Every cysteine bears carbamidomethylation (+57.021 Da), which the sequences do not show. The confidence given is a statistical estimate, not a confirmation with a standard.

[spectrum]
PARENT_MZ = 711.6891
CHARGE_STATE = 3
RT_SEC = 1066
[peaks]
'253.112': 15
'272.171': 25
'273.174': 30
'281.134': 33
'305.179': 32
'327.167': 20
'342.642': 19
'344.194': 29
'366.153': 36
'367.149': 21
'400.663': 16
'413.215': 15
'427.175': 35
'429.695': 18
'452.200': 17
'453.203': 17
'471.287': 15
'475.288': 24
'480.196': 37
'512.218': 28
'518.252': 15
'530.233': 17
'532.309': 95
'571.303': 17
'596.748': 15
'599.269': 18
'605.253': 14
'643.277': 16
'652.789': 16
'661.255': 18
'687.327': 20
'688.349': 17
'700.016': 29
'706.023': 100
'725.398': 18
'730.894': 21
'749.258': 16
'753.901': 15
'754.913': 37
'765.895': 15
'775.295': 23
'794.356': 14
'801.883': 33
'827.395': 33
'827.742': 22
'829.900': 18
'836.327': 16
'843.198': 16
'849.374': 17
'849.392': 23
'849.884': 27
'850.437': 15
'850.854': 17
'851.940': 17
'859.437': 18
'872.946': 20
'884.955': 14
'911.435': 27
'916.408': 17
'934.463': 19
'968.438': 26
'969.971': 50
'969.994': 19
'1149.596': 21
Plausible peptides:
1. HGGGGGGFGGGGFGSRSLVGLGGTK [90%]
Formula: C91H141N31O29
Measured neutral mass: 2132.045 Da
Peak annotations:
  305.18 y3
  342.64 b9^2+
  344.19 y4-H2O
  366.15 b5
  452.20 a7
  475.29 y5
  480.20 b7
  530.23 b14^2+
  532.31 y6
  643.28 b16-NH3^2+
  706.02 precursor-NH3^3+
  725.40 y16^2+
  753.90 y17^2+
  829.90 b20^2+
  934.46 b23-H2O^2+
  969.99 y23^2+

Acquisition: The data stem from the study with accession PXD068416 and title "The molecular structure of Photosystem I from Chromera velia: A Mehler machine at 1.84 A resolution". Sample species: Chromera velia. The sample: extract: in-gel tryptic digest. Digested with trypsin. Spectrometer: timsTOF SCP.